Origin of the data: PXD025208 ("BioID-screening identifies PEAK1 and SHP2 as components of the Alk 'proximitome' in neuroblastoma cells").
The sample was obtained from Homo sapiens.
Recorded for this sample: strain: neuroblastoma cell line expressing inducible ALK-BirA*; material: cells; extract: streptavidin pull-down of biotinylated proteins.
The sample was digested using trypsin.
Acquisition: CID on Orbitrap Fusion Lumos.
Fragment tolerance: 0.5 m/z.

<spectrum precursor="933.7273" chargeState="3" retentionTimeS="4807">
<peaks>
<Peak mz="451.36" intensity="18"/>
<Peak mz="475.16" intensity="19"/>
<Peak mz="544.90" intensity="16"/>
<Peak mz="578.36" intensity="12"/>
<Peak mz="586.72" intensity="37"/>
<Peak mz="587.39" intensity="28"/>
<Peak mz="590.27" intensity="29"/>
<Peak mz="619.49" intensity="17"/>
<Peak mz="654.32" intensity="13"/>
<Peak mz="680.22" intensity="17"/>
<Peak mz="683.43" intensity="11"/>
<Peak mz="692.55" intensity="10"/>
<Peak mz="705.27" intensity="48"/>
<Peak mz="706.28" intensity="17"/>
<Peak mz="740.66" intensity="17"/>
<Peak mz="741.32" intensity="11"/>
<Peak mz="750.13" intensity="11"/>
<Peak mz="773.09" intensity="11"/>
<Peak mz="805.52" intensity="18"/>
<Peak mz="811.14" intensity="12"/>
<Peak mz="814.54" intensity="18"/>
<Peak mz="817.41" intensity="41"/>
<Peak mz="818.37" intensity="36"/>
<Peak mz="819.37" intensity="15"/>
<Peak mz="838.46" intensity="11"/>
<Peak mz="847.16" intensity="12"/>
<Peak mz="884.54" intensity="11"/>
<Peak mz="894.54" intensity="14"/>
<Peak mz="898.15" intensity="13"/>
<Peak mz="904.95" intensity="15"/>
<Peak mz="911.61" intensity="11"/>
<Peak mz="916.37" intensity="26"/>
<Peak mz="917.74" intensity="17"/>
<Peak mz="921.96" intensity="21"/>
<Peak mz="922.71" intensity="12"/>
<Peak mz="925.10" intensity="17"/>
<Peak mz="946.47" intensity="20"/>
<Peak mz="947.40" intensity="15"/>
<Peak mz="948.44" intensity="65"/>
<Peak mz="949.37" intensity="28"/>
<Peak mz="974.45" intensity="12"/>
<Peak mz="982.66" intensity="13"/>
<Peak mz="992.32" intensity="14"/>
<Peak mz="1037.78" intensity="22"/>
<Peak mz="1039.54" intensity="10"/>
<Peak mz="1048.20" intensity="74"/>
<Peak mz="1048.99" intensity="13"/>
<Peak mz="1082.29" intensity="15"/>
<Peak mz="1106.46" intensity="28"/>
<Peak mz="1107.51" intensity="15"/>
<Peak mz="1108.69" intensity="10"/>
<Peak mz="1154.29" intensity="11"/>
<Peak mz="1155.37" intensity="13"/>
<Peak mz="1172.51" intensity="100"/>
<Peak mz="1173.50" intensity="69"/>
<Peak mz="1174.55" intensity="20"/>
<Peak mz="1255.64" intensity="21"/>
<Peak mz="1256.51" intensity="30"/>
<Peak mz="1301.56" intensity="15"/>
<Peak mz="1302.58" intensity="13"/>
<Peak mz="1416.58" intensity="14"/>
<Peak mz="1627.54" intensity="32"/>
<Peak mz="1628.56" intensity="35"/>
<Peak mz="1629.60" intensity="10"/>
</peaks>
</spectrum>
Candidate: [TMTpro]-N[Deamidated]SFYMGTC[Methylthio]QDEPEQLDDWNR
Confidence: 95%
Modified residues: a TMTpro tag on the N-terminus, deamidation on N1 and methylthio (MMTS) blocking on C8
Chemical formula: C112[13C]7H172N28[15N]2O42S3
Calculated mass: 2798.1583 Da
Mass error: +0.6 ppm
Share of listed intensity explained: 63%
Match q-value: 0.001
Source protein: Nuclear mitotic apparatus protein 1 (NUMA1, Q14980)
Residues: 1900-1919
Organism: Homo sapiens
Stretches of unproven order: N1-F3, P12-E13, W18-R20
Identified fragments: 475.16 = y3, 590.27 = y4, 705.27 = y5, 818.37 = y6, 946.47 = y7, 1172.51 = y9, 586.72 = y9 2+, 1301.56 = y10, 1416.58 = y11, 773.09 = y12 2+, 898.15 = y14 2+, 654.32 = b3, 817.41 = b4, 948.44 = b5, 1106.46 = b7, 1255.64 = b8, 750.13 = b10 2+, 1627.54 = b11, 814.54 = b11 2+, 1048.20 = b15 2+, 838.46 = y13-H2O 2+, 805.52 = b11-H2O 2+, 706.28 = y5 isotope, 819.37 = y6 isotope, 947.40 = y7 isotope, 949.37 = b5 isotope, 1107.51 = b7 isotope, 1173.50 = y9 isotope, 1302.58 = y10 isotope, 1628.56 = b11 isotope